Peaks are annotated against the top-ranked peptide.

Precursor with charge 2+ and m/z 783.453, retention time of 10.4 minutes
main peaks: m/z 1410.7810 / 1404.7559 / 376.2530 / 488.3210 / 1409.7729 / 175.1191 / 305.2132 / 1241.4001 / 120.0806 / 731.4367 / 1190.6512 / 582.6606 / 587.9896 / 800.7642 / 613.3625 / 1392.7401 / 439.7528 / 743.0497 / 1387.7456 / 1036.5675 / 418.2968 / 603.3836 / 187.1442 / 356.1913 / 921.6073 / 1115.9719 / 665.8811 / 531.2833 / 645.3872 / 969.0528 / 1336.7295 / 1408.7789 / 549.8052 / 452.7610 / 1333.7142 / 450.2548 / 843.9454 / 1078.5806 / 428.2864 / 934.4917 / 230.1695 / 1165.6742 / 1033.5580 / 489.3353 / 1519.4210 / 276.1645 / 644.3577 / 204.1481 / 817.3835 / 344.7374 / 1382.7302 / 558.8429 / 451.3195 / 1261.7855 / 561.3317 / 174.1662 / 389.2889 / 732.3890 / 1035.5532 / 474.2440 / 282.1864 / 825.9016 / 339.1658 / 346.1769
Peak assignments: 376.2530 b1; 488.3210 y4; 175.1191 y1; 305.2132 tag ion; 120.0806 immonium F; 731.4367 b4; 1190.6512 y10; 603.3836 b3; 356.1913 internal-INQ; 1078.5806 b7; 489.3353 b2; 276.1645 y2
Candidates, best first:
* (tmtpro)-AINQFAEVLTR	high
Molecular formula: C64[13C]7H117N17[15N]2O20
Cleavages seen: 7 of 10
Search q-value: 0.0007
Source protein: Dedicator of cytokinesis protein 5 (DOCK5, Q9H7D0)
Species: Homo sapiens
Neutral mass: 1564.891 Da
Residues whose order the peaks leave open: F5-E7, V8-L9

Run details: Derived from Homo sapiens. Conditions of this sample: run type: fraction series; material: spinal cord tissue; extract: high-pH reversed-phase peptide fraction; fraction: 06. The peptides come from proteins digested with trypsin. For these measurements the instrument was Orbitrap Astral and fragmentation was done by HCD.